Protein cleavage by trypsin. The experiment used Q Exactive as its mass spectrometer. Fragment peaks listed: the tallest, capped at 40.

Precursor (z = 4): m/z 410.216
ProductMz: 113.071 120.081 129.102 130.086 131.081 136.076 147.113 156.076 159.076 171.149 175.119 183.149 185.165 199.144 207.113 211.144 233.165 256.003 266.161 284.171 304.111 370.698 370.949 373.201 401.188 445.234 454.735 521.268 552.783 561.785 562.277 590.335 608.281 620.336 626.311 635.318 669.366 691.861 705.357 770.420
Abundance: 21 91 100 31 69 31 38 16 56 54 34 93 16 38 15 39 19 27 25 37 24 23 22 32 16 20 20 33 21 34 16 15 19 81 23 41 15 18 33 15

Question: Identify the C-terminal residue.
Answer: Lysine, written K.

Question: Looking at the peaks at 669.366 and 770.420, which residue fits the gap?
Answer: The gap equals 101.054 and corresponds to threonine (T), which has a residue mass of 101.048.

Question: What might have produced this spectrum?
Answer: ASPLFSQHTAADKHK (99%)

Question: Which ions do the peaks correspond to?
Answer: 120.081 [immonium F], 129.102 [y1-H2O], 130.086 [y1-NH3], 131.081 [a2], 147.113 [y1], 159.076 [b2], 266.161 [y2-H2O], 284.171 [y2], 370.698 [y13^4], 370.949 [y13^4 M+1], 445.234 [y8-H2O^2], 552.783 [y10-H2O^2], 561.785 [y10^2], 626.311 [y11-H2O^2], 635.318 [y11^2], 669.366 [y6], 691.861 [y12^2], 770.420 [y7]